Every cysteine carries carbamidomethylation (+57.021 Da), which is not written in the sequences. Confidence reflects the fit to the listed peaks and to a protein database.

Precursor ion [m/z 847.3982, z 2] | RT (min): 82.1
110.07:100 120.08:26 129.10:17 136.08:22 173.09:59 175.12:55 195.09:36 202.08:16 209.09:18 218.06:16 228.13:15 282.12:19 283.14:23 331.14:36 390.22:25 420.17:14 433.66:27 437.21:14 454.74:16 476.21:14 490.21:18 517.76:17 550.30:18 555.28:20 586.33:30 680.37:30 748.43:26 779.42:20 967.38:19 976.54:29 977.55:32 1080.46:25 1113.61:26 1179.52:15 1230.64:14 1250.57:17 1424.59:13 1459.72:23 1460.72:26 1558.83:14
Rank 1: CGILAVLGCSDDSQAK
Probability correct: 0.90
Modifications: only the fixed ones
Molecular formula: C68H116N20O26S2
Calculated mass: 1692.7811 Da
Matched intensity: 18%
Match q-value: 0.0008
Precursor neutral mass: 1692.782 Da
Order not shown by the fragments: C1-G2, A5-V6, G8-K16
Annotation: y1-H2O 129.10 | b2 218.06 | b3 331.14 | y9 967.38 | y10 1080.46 | y12 1250.57 | y14-NH3 1459.72 | y14-NH3 M+1 1460.72

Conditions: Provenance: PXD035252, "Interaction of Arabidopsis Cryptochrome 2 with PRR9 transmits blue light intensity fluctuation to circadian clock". organism=Arabidopsis thaliana. Experimental condition: genotype: PRR9:PRR9-GFP transgenic; material: seedlings; treatment: blue light 40 µmol m-2 s-1; time: 5 h blue light from ZT0 (ZT5); medium: MS medium with 3% sucrose; extract: GFP-Trap immunoprecipitation of PRR9-GFP, on-bead trypsin digest. The protease here was trypsin. Data were collected with HCD fragmentation on Orbitrap Fusion Lumos.